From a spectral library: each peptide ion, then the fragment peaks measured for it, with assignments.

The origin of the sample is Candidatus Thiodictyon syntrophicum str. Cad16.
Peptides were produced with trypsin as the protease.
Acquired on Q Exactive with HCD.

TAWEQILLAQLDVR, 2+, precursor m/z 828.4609
* 120.08 -> 5
* 130.07 -> 3
* 132.08 -> 2
* 134.82 -> 2
* 136.08 -> 3
* 143.12 -> 4
* 144.80 -> 2
* 144.91 -> 2
* 145.10 -> 7 <a(2)>
* 155.02 -> 2
* 155.17 -> 2
* 159.09 -> 70 <immonium W>
* 163.32 -> 3
* 173.09 -> 3 <b(2)>
* 175.12 -> 15 <y(1)>
* 181.06 -> 2
* 187.09 -> 5
* 187.11 -> 15
* 194.53 -> 3
* 214.16 -> 4
* 217.13 -> 4
* 240.10 -> 3 <EQ-H2O internal>
* 258.11 -> 6 <EQ internal>
* 258.12 -> 4 <AW internal>
* 274.19 -> 74 <y(2)>
* 288.13 -> 5 <WE-CO internal>
* 299.10 -> 4
* 303.21 -> 3
* 316.13 -> 21 <WE internal>
* 359.17 -> 17 <b(3)>
* 387.17 -> 3 <AWE internal>
* 389.21 -> 13 <y(3)>
* 390.62 -> 4
* 395.64 -> 3
* 427.16 -> 6
* 442.29 -> 7
* 444.19 -> 23 <WEQ internal>
* 459.80 -> 4
* 470.20 -> 5 <b(4)-H2O>
* 488.22 -> 6 <b(4)>
* 502.30 -> 6 <y(4)>
* 504.52 -> 4
* 510.06 -> 5
* 591.90 -> 4
* 616.27 -> 7 <b(5)>
* 630.36 -> 33 <y(5)>
* 684.33 -> 5
* 701.40 -> 67 <y(6)>
* 729.36 -> 17 <b(6)>
* 814.48 -> 71 <y(7)>
* 824.44 -> 5 <b(7)-H2O>
* 842.44 -> 8 <b(7)>
* 927.56 -> 100 <y(8)>
* 1040.65 -> 39 <y(9)>
* 1151.68 -> 6 <y(10)-NH3>
* 1168.71 -> 24 <y(10)>
* 1176.10 -> 5
* 1289.71 -> 4
* 1296.72 -> 4
* 1297.75 -> 22 <y(11)>
* 1483.83 -> 5 <y(12)>
* 1508.89 -> 5
Posterior probability: 99%

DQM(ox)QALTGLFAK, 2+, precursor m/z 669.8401
* 120.08 -> 33 <immonium F>
* 125.17 -> 10
* 128.60 -> 13
* 129.10 -> 16 <y(1)-H2O>
* 133.06 -> 77
* 136.54 -> 13
* 140.81 -> 14
* 141.39 -> 11
* 147.11 -> 15 <y(1)>
* 160.36 -> 14
* 169.10 -> 13
* 172.52 -> 14
* 172.94 -> 16
* 211.53 -> 17
* 215.45 -> 15
* 216.06 -> 16
* 218.15 -> 39 <y(2)>
* 244.09 -> 46 <b(2)>
* 244.68 -> 19
* 276.10 -> 24 <QM(ox) internal>
* 320.51 -> 18
* 357.45 -> 20
* 361.03 -> 21
* 365.22 -> 43 <y(3)>
* 369.88 -> 20
* 478.30 -> 21 <y(4)>
* 535.32 -> 23 <y(5)>
* 555.18 -> 32
* 567.90 -> 25
* 620.82 -> 21
* 636.37 -> 35 <y(6)>
* 642.58 -> 21
* 744.66 -> 25
* 749.45 -> 100 <y(7)>
* 805.13 -> 23
* 820.49 -> 91 <y(8)>
* 931.53 -> 34 <y(9)-NH3>
* 967.17 -> 24
* 1119.43 -> 27
* 1212.31 -> 29
Posterior probability: 99%

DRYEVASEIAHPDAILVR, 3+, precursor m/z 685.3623
* 120.08 -> 8
* 129.10 -> 3
* 133.06 -> 2
* 158.09 -> 2 <y(1)-NH3>
* 175.12 -> 12 <y(1)>
* 183.11 -> 2
* 183.15 -> 3
* 187.07 -> 3 <DA internal>
* 191.30 -> 2
* 201.12 -> 9 <EV-CO internal>
* 211.14 -> 3
* 224.87 -> 3
* 229.12 -> 21 <EV internal>
* 232.60 -> 2
* 235.11 -> 2
* 244.09 -> 2
* 251.10 -> 2
* 255.11 -> 3 <b(2)-NH3>
* 272.14 -> 2 <b(2)>
* 320.12 -> 3
* 342.17 -> 2
* 375.20 -> 3
* 392.24 -> 11 <y(7)^2>
* 417.44 -> 2
* 451.76 -> 4 <y(8)-H2O^2>
* 460.77 -> 11 <y(8)^2>
* 469.28 -> 2
* 469.75 -> 2
* 475.72 -> 3 <b(8)^2>
* 490.62 -> 3
* 496.29 -> 2 <y(9)^2>
* 518.26 -> 3
* 552.83 -> 4 <y(10)^2>
* 571.39 -> 27 <y(5)>
* 622.31 -> 9
* 632.68 -> 3
* 636.31 -> 8 <b(11)^2>
* 642.44 -> 2
* 647.02 -> 11 <y(17)^3>
* 666.80 -> 3
* 670.57 -> 3
* 679.36 -> 3 <precursor-H2O^3>
* 718.86 -> 4
* 734.34 -> 3 <b(6)>
* 776.37 -> 13
* 777.86 -> 3 <b(14)^2>
* 783.47 -> 100 <y(7)>
* 849.90 -> 5
* 878.42 -> 4
* 913.94 -> 16
* 920.53 -> 13 <y(8)>
* 950.42 -> 42 <b(8)>
* 971.45 -> 9
* 991.57 -> 9 <y(9)>
* 1057.79 -> 3
* 1063.52 -> 10 <b(9)>
* 1106.55 -> 12 <a(10)>
* 1134.55 -> 40 <b(10)>
* 1271.60 -> 3 <b(11)>
* 1502.18 -> 4
* 1810.42 -> 3
* 1821.71 -> 3
* 1967.85 -> 3
* 2059.11 -> 4
Posterior probability: 99%

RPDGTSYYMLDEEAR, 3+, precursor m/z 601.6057
* 120.08 -> 6
* 132.49 -> 3
* 136.08 -> 100 <immonium Y>
* 147.33 -> 3
* 171.71 -> 3
* 173.09 -> 7
* 175.12 -> 9 <y(1)>
* 182.73 -> 3
* 185.16 -> 6
* 203.10 -> 20
* 213.16 -> 7
* 219.12 -> 9
* 220.09 -> 5
* 231.10 -> 48
* 232.14 -> 4
* 244.09 -> 5
* 246.16 -> 20 <y(2)>
* 247.11 -> 8
* 247.14 -> 8
* 251.10 -> 25 <SY internal>
* 256.27 -> 4
* 270.18 -> 6
* 304.92 -> 5
* 310.69 -> 5
* 344.18 -> 27
* 350.92 -> 5
* 355.27 -> 8
* 356.18 -> 11
* 358.77 -> 5
* 360.19 -> 11
* 361.22 -> 7
* 369.19 -> 11 <b(3)>
* 375.20 -> 6 <y(3)>
* 380.23 -> 5
* 427.22 -> 5
* 471.97 -> 5
* 476.25 -> 6
* 504.24 -> 27 <y(4)>
* 533.72 -> 7
* 536.15 -> 5
* 544.74 -> 5
* 573.30 -> 9
* 596.28 -> 11 <b(6)-H2O>
* 614.29 -> 11 <b(6)>
* 619.27 -> 56 <y(5)>
* 642.22 -> 6
* 644.34 -> 9
* 732.35 -> 71 <y(6)>
* 745.38 -> 52
* 749.35 -> 22 <a(7)>
* 777.35 -> 32 <b(7)>
* 788.43 -> 8
* 858.47 -> 27
* 863.39 -> 33 <y(7)>
* 912.42 -> 19 <a(8)>
* 940.41 -> 46 <b(8)>
* 942.64 -> 7
* 971.55 -> 24
* 1026.46 -> 7 <y(8)>
* 1071.46 -> 6 <b(9)>
* 1072.45 -> 7
* 1091.76 -> 7
* 1237.97 -> 6
* 1739.11 -> 7
Posterior probability: 99%

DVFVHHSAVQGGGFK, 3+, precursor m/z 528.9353
* 120.08 -> 29 <immonium F>
* 127.09 -> 9
* 129.10 -> 10 <y(1)-H2O>
* 130.09 -> 6 <y(1)-NH3>
* 142.09 -> 8
* 143.12 -> 2
* 147.11 -> 7 <y(1)>
* 169.10 -> 6
* 170.08 -> 2
* 185.16 -> 1
* 187.11 -> 100 <a(2)>
* 202.11 -> 1
* 215.10 -> 18 <b(2)>
* 219.15 -> 7 <VF-CO internal>
* 220.11 -> 2
* 225.10 -> 2 <HS internal>
* 237.13 -> 8 <VH internal>
* 247.13 -> 2 <HH-CO internal>
* 247.14 -> 1 <VF internal>
* 258.10 -> 3
* 275.12 -> 13 <HH internal>
* 282.12 -> 2
* 294.18 -> 3 <y(2)>
* 304.65 -> 2
* 314.14 -> 1
* 315.98 -> 1
* 316.17 -> 2
* 340.17 -> 1
* 351.20 -> 3 <y(3)>
* 362.17 -> 7 <b(3)>
* 366.19 -> 9
* 374.19 -> 3 <VHH internal>
* 382.91 -> 1
* 384.20 -> 19 <FVH internal>
* 408.22 -> 3 <y(4)>
* 426.20 -> 2
* 465.25 -> 21 <y(5)>
* 485.25 -> 3 <y(10)-H2O^2>
* 493.26 -> 3
* 494.25 -> 13 <y(10)^2>
* 521.26 -> 2 <FVHH internal>
* 553.78 -> 3 <y(11)-H2O^2>
* 562.78 -> 27 <y(11)^2>
* 567.95 -> 2
* 575.29 -> 3
* 576.28 -> 13 <y(6)-NH3>
* 590.28 -> 2
* 593.30 -> 8 <y(6)>
* 612.32 -> 3 <y(12)^2>
* 676.85 -> 2 <y(13)-H2O^2>
* 679.33 -> 3
* 685.85 -> 26 <y(13)^2>
* 692.37 -> 8 <y(7)>
* 694.32 -> 2
* 763.41 -> 9 <y(8)>
* 815.31 -> 2
* 819.26 -> 2
* 850.44 -> 26 <y(9)>
* 969.49 -> 3 <y(10)-H2O>
* 987.50 -> 24 <y(10)>
* 996.46 -> 2
* 1174.64 -> 2
* 1402.53 -> 2
* 1484.04 -> 2
Posterior probability: 99%